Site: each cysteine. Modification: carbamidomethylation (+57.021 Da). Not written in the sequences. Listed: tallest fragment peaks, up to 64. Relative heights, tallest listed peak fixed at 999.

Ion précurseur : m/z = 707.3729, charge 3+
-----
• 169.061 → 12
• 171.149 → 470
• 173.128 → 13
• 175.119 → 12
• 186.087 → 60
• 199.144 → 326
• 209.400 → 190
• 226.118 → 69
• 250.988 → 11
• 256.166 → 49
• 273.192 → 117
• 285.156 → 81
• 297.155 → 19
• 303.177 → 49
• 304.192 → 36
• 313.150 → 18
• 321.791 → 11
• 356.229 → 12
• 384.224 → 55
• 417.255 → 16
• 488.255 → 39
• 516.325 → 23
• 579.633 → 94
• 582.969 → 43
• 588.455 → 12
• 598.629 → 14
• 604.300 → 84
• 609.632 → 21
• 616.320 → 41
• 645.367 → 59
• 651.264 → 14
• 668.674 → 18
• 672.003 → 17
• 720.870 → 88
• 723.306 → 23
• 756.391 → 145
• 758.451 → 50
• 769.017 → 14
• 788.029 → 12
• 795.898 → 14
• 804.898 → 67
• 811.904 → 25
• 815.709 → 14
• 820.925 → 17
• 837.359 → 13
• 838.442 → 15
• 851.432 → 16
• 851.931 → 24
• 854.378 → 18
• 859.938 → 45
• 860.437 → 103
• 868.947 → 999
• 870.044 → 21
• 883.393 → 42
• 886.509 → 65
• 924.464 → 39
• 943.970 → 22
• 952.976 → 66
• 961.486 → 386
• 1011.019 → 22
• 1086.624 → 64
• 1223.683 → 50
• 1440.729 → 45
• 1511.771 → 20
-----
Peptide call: VVGQPQAGCHSLQLEVNRK, very strong
Mods: only the fixed ones; Chemical formula: C89H150N30O28S; Theoretical neutral mass: 2119.0957 Da; Mass error: +0.6 ppm; Matched intensity: 75%; Backbone bonds with an ion: 13 of 18; Species: Cupriavidus necator; Neutral mass: 2119.097 Da; Order not shown by the fragments: P5-Q6, G8-C9, S11-L12, N17-K19
Ion assignments:
868.947 y15 2+
171.149 a2
961.486 y17 2+
199.144 b2
756.391 y13 2+
860.437 y15-NH3 2+
720.870 y12 2+
285.156 int(VGQ)
226.118 int(QP)
952.976 y17-NH3 2+
886.509 y7
1086.624 y9
186.087 int(GQ)
645.367 y5
384.224 b4
1223.683 y10
758.451 y6
256.166 b3
859.938 y15-H2O 2+
1440.729 y12
924.464 y16-NH3 2+
811.904 y14-NH3 2+
516.325 y4
1011.019 y18 2+
1511.771 y13
297.155 int(PQA)
417.255 y3
651.264 int(PQAGCH)
356.229 a4

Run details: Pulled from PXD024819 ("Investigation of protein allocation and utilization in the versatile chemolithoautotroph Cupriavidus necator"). The analysed material came from Cupriavidus necator H16. The sample: strain: H16 (DSM 428); genome: GCA_000009285.2; material: whole cells; setting: chemostat steady state; medium: minimal medium, ammonium limitation (fructose carbon source); dilution rate: 0.20 per hour. Digestion was done with trypsin. The peptide ions were fragmented by HCD; the mass spectrometer was Q Exactive HF.